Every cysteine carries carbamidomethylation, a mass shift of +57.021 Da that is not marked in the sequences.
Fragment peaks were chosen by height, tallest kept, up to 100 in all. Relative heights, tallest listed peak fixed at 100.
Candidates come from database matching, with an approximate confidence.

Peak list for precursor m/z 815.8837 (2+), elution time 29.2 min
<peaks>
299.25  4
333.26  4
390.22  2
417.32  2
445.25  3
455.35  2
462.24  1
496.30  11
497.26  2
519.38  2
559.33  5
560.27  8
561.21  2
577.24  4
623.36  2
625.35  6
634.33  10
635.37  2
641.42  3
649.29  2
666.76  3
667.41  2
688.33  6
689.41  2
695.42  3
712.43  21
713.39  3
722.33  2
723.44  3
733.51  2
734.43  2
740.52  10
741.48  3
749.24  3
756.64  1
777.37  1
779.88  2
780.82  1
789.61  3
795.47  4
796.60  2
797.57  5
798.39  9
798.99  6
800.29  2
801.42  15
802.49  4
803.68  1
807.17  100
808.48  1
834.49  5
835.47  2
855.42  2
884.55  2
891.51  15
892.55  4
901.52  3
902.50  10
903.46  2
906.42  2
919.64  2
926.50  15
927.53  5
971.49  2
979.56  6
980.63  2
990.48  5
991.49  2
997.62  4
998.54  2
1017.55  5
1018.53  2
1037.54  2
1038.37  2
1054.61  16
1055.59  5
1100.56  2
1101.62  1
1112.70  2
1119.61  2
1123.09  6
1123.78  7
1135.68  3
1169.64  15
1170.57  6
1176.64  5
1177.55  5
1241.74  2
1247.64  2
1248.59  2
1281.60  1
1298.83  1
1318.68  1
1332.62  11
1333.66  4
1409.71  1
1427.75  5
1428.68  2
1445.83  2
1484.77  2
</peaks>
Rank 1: QGLYDQLTSEYGEK, 99%
Formula: C71H107N17O27; Backbone bonds with an ion: 9 of 13; Measured neutral mass: 1629.753 Da
Peaks accounted for:
333.26: y3
496.30: y4
625.35: y5
712.43: y6
926.50: y8
1054.61: y9
1169.64: y10
1332.62: y11
723.44: y12++
299.25: b3
577.24: b5
919.64: b8
1135.68: b10
695.42: y6-NH3
795.47: y7-H2O
1037.54: y9-NH3
1427.75: y12-H2O
445.25: b4-NH3
559.33: b5-H2O
560.27: b5-NH3
688.33: b6-NH3
801.42: b7-NH3
901.52: b8-H2O
902.50: b8-NH3
891.51: a8
807.17: parent-H2O++
497.26: y4 isotope
561.21: b5-NH3 isotope
689.41: b6-NH3 isotope
713.39: y6 isotope
796.60: y7-H2O isotope
802.49: b7-NH3 isotope
903.46: b8-NH3 isotope
927.53: y8 isotope
1038.37: y9-NH3 isotope
1055.59: y9 isotope
1170.57: y10 isotope
1333.66: y11 isotope

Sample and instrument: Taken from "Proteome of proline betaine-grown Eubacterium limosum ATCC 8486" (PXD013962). This one is from Eubacterium limosum. The study asks which enzymes let the human gut acetogen Eubacterium limosum demethylate proline betaine to N-methyl proline. Cells grown on defined medium with proline betaine were profiled by proteomics, and the proteomes were compared with lactate-grown cells to find the proline betaine:tetrahydrofolate methyltransferase system. Conditions of this sample: strain: ATCC 8486; material: cells; medium: defined medium with 50 mM proline betaine; treatment: growth substrate proline betaine. Proteins were cut into peptides with trypsin. Measurements were performed with Orbitrap Fusion as the instrument. Fragment masses are of low resolution, good to about 0.5 m/z.